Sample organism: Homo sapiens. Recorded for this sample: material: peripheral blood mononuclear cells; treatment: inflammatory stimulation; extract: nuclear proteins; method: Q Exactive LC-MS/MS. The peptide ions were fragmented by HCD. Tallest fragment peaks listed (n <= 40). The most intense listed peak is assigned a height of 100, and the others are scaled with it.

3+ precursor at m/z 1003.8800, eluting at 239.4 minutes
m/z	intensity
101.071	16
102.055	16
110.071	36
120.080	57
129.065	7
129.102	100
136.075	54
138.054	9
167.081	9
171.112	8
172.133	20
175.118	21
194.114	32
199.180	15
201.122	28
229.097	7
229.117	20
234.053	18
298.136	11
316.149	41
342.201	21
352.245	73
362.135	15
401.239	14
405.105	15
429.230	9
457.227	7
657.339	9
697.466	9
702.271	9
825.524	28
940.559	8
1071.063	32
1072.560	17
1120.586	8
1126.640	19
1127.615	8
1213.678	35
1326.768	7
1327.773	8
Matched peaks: Q immonium (101.071); E immonium (102.055); y1 (175.118); b2 (201.122); b3-H2O (298.136); b3 (316.149); internal DLI (342.201); a4 (401.239); internal C[Carbamidomethyl]ED (405.105); b4 (429.230); internal DLID (457.227); b6 (657.339); y6 (697.466); internal PSLC[Carbamidomethyl]ED (702.271); y7 (825.524); y8 (940.559); y19 2+ (1071.063); y20 2+ (1120.586); y10 (1126.640); y11 (1213.678); y12 (1326.768); y12 13C (1327.773)
Match: LSDLIDLVPSLC[Carbamidomethyl]EDLLSSVDQPLKIAR (0.99)
PTMs: carbamidomethylation on C12; Chemical formula: C132H225N33O44S; Calculated monoisotopic mass: 3008.6104 Da; Mass error: +2.6 ppm; Explained intensity: 42%; Species: Homo sapiens; Residues whose order the peaks leave open: L1-S2, I5-D6, P9-L15, S18-V19, P22-A26